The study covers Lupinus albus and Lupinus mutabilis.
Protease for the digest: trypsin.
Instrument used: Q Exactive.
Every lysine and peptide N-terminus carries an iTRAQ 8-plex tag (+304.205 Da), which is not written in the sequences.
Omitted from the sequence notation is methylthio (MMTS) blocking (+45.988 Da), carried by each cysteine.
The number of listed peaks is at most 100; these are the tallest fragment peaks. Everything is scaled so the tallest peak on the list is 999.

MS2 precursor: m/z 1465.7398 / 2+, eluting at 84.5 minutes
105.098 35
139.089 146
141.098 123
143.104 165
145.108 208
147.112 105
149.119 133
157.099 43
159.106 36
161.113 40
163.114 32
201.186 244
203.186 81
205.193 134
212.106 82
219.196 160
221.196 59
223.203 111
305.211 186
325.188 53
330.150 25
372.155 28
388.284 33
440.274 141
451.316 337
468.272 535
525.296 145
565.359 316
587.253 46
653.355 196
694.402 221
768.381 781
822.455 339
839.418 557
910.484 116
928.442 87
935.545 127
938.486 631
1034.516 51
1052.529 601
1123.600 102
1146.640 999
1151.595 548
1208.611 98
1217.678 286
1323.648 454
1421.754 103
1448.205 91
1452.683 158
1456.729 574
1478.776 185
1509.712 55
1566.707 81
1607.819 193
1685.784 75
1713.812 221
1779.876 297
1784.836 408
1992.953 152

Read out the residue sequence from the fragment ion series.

The precursor at m/z 1465.7398 with charge 2+ has a neutral mass of 2929.465 Da.

The y series goes from the C-terminus, and its starting value is water plus a proton (19.018):
y1 451.316: +432.298 = K(+304.21)
y2 565.359: +114.043 = N
y3 694.402: +129.043 = E
y4 822.455: +128.053 = Q
y5 935.545: +113.090 = L/I
y7 1146.640: +211.095 = maybe N + P; order not shown
y8 1217.678: +71.038 = A
y10 1421.754: +204.076 = maybe F + G, or G + M(+15.99); order not shown
y11 1478.776: +57.022 = G
y12 1607.819: +129.043 = E
y14 1779.876: +172.057 = maybe D + G; order not shown
Last y ion to whole peptide (MH+): 1150.60 = an unread stretch

The b ladder begins at 1.007 (a proton) and is read from the N-terminus:
b1 468.272: +467.265 = Y with the terminal +304.21
b2 525.296: +57.024 = G
b3 653.355: +128.059 = Q
b4 768.381: +115.026 = D
b5 839.418: +71.037 = A
b6 938.486: +99.068 = V
b7 1052.529: +114.043 = N
b8 1151.595: +99.066 = V
b9 1208.611: +57.016 = G
b10 1323.648: +115.037 = D
b11 1452.683: +129.035 = E
b12 1509.712: +57.029 = G
b14 1713.812: +204.100 = maybe F + G; order not shown
b15 1784.836: +71.024 = A

Partial sequence: YGQDAVNVGDEG<204.100>A<211.095>LQENK. L = Leu or Ile.

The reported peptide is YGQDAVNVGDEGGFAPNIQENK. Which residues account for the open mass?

The gap of 204.100 is GF, calculated 204.090.
The gap of 211.095 is PN, calculated 211.096.
Whole peptide: calculated 2929.467 Da, measured 2929.465.

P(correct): 0.99
Annotated peaks: 305.211 cleaved tag, 325.188 int. PNI, 451.316 y1, 468.272 b1, 525.296 b2, 565.359 y2, 653.355 b3, 694.402 y3, 768.381 b4, 822.455 y4, 839.418 b5, 935.545 y5, 938.486 b6, 1034.516 b7-H2O, 1052.529 b7, 1123.600 a8, 1146.640 y7, 1151.595 b8, 1208.611 b9, 1217.678 y8, 1323.648 b10, 1421.754 y10, 1452.683 b11, 1456.729 precursor-H2O(2+), 1478.776 y11, 1509.712 b12, 1607.819 y12, 1713.812 b14, 1779.876 y14, 1784.836 b15